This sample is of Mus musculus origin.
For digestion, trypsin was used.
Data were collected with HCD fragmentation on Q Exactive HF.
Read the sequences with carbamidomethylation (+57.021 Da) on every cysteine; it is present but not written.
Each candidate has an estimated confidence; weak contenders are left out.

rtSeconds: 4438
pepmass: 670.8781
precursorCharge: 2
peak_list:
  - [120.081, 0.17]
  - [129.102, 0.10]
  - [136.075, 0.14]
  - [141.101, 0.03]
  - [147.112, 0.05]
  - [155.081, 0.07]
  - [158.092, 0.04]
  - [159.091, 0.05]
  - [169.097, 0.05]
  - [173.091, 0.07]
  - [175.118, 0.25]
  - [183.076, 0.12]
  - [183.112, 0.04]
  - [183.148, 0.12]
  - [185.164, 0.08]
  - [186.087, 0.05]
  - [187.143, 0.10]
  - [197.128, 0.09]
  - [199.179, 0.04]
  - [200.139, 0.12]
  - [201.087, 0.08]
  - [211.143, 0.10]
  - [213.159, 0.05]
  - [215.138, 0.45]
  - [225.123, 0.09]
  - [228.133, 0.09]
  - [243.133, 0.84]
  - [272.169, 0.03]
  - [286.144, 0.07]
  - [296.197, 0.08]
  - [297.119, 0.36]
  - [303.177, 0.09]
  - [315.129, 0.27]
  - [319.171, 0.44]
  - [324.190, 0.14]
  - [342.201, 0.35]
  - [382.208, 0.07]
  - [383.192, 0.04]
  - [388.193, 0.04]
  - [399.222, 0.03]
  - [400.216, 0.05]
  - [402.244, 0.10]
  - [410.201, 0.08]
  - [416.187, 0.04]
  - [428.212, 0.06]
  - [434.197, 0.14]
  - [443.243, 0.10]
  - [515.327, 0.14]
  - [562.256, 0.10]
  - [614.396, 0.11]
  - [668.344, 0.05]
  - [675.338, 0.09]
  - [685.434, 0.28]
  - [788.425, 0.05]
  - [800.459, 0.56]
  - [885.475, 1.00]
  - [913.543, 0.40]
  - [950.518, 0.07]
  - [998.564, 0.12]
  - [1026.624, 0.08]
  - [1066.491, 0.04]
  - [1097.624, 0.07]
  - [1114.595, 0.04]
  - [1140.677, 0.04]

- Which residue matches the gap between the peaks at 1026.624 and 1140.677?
  The gap equals 114.053 and corresponds to asparagine (N), which has a residue mass of 114.043.

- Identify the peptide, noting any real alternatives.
  * EANLLN(+0.98)AVIVQR (prob. 99%)

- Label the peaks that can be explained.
  158.092  y1-NH3
173.091  a2
175.118  y1
183.076  b2-H2O
201.087  b2
297.119  b3-H2O
303.177  y2
315.129  b3
342.201  internal LLN(+0.98)
399.222  internal LN(+0.98)AV
400.216  a4
402.244  y3
410.201  b4-H2O
428.212  b4
515.327  y4
614.396  y5
685.434  y6
800.459  y7
913.543  y8
1026.624  y9
1140.677  y10

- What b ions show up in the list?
  b2, b3 and b4.

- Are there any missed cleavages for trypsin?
  No missed sites.

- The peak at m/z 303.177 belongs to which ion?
  Identity of m/z 303.177: y2 - the last 2 residues (QR), charge 1+.